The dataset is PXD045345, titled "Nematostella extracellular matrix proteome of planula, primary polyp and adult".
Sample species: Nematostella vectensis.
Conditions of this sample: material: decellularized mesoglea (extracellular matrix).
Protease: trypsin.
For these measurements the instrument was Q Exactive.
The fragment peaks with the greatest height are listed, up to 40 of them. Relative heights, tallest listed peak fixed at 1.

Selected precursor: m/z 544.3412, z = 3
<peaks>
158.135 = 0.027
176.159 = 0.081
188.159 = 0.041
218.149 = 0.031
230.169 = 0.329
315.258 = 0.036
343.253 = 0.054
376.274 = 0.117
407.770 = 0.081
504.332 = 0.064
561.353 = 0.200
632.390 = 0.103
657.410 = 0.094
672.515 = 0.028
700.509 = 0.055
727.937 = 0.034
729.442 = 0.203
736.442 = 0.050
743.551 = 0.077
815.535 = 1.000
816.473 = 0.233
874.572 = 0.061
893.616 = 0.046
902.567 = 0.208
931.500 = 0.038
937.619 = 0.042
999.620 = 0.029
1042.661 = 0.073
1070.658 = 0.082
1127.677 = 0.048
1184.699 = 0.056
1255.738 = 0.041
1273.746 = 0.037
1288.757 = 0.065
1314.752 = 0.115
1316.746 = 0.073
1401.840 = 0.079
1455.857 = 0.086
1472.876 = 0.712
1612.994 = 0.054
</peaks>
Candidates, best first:
* (+229.16)-LK(+229.16)DSPAGGAK(+229.16) [0.99]
PTMs: a TMT 6/10/11-plex tag on the N-terminus, a TMT 6/10/11-plex tag on K2 and a TMT 6/10/11-plex tag on K10
Calculated monoisotopic mass: 1630.0022 Da
Error: -0.3 ppm
Cleavages seen: 9 of 9
Protein match: Uncharacterized protein (NEMVEDRAFT_v1g142064, A7T1P5)
Location: 181-190
Measured neutral mass: 1630.002 Da
Residues the ladder does not order: none
Peaks accounted for: [(230.169, "whole tag"), (315.258, "a1+"), (343.253, "b1+"), (376.274, "y1+"), (504.332, "y3+"), (561.353, "y4+"), (632.390, "y5+"), (672.515, "a2+"), (700.509, "b2+"), (729.442, "y6+"), (815.535, "b3+"), (816.473, "y7+"), (874.572, "a4+"), (902.567, "b4+"), (931.500, "y8+"), (999.620, "b5+"), (1042.661, "a6+"), (1070.658, "b6+"), (1127.677, "b7+"), (1184.699, "b8+"), (1255.738, "b9+"), (1288.757, "y9+")]